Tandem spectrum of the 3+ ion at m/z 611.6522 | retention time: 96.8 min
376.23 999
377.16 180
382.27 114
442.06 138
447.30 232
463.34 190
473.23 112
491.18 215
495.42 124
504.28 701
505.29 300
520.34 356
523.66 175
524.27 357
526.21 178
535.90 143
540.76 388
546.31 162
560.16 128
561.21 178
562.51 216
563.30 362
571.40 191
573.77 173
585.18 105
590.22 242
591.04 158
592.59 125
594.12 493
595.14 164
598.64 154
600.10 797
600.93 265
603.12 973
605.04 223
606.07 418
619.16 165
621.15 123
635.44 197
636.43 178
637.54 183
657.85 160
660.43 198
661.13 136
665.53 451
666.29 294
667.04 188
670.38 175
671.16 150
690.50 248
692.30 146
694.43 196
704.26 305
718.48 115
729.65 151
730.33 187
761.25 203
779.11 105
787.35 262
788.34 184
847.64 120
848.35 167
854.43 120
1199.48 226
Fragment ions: y1 at 376.23 | y2 at 504.28 | y3 at 635.44 | y4 at 692.30 | y7^2 at 495.42 | y8^2 at 524.27 | y9^2 at 573.77 | y10^2 at 637.54 | b5 at 560.16 | b7 at 787.35 | b10^2 at 535.90 | b11^2 at 571.40 | b12^2 at 600.10 | b13^2 at 665.53 | b14^2 at 729.65 | b6-18 at 670.38 | y1 M+1 at 377.16 | y2 M+1 at 505.29
Matches:
1) SPFEVQVGPEAGMQK[TMT6plex] [99%]
Modifications: a TMT 6/10/11-plex tag on K15 | Elemental formula: C78[13C]4H130N19[15N]O25S | Calculated monoisotopic mass: 1831.9341 Da | Share of listed intensity explained: 36% | Source protein: Filamin-B (FLNB, O75369) | Measured neutral mass: 1831.935 Da | Order taken from the database: S1-V5, P9-E10

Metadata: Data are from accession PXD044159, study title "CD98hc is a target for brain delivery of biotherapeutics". Sample origin: Homo sapiens. The protease used was trypsin. The spectra come from Orbitrap Fusion, and fragmentation was by CID. Fragments were measured at unit resolution, so match them within 0.5 m/z.